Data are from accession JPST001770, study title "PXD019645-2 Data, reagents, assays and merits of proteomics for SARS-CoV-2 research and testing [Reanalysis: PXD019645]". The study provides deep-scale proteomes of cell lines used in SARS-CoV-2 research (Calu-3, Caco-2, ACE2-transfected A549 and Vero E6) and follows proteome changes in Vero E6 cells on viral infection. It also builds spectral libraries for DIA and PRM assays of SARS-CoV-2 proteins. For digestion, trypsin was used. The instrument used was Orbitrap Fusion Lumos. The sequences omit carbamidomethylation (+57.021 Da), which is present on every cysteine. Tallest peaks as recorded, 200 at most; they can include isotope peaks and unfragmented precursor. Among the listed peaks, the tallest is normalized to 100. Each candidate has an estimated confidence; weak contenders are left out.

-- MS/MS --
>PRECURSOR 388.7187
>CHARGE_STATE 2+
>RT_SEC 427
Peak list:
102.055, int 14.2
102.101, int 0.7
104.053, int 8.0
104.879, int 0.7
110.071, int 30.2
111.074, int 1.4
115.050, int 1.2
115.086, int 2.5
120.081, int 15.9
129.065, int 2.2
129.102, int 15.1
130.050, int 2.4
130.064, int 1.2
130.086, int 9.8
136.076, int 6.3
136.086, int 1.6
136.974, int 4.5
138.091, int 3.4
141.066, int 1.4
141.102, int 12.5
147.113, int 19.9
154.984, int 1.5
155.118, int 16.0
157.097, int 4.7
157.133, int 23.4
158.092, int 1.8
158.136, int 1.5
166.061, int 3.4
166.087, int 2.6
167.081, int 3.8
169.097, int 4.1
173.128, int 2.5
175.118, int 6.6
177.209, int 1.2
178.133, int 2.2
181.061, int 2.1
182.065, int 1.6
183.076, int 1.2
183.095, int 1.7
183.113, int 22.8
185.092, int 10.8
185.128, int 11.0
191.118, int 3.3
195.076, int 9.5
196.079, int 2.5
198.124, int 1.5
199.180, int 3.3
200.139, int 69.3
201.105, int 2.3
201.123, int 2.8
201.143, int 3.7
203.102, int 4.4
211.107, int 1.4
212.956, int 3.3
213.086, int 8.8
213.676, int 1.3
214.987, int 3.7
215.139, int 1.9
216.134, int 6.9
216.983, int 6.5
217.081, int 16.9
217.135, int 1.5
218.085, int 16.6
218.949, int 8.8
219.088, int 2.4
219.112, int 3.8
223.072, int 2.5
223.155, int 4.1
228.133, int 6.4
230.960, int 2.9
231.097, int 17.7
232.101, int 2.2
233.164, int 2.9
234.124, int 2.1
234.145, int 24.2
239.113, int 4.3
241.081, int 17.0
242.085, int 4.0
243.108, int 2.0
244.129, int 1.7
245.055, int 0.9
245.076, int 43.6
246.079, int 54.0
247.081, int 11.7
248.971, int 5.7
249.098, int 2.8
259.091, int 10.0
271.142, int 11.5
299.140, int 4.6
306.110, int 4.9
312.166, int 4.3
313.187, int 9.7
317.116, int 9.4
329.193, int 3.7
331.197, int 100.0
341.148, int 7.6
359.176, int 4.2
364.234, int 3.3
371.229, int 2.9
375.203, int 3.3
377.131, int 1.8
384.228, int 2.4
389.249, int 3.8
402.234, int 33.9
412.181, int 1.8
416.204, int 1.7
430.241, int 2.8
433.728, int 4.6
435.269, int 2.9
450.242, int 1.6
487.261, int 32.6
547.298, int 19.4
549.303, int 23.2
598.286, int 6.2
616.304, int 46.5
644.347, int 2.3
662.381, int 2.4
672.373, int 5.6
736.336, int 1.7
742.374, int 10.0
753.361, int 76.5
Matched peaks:
* 147.113 = y1
* 234.145 = y2
* 331.197 = y3
* 402.234 = y4
* 549.303 = y5
* 662.381 = y6
* 228.133 = b2
* 375.203 = b3
* 129.102 = y1-H2O
* 130.086 = y1-NH3
* 216.134 = y2-H2O
* 313.187 = y3-H2O
* 211.107 = b2-NH3
* 200.139 = a2
* 120.081 = F immonium
* 201.143 = a2 isotope
* 217.135 = y2-H2O isotope
Rank 1: NLFAPSK
Confidence in the match: confident
Elemental formula: C36H57N9O10 | Explained intensity: 30% | Precursor neutral mass: 775.423 Da